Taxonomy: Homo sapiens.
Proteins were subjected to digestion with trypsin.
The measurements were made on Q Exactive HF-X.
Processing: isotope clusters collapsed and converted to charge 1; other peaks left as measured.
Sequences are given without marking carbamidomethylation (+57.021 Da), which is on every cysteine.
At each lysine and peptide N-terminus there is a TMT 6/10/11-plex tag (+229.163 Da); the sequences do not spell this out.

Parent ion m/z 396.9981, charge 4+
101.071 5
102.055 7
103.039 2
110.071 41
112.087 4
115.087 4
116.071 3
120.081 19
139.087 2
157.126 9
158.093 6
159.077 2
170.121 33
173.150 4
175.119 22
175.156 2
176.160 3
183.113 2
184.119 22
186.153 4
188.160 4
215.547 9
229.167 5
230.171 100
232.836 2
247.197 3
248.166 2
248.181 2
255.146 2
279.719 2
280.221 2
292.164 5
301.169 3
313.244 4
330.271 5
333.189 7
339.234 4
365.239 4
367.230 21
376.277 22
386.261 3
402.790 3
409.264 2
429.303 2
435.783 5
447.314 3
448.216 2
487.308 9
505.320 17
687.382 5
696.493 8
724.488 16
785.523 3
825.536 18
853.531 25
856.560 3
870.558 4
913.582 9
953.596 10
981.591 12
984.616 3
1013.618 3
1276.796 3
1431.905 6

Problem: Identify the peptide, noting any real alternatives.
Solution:
1) HKEQVEK (99%)

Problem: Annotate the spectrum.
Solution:
imm. Q: 101.071
imm. E: 102.055
imm. H: 110.071
b1++: 184.119
intact tag: 230.171
a1: 339.234
b1: 367.230
y1: 376.277
y2-H2O: 487.308
y2: 505.320
a2: 696.493
b2: 724.488
a3: 825.536
b3: 853.531
a4: 953.596
b4: 981.591

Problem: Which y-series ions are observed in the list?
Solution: y1 and y2.

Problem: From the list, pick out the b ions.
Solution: b1, b2, b3 and b4.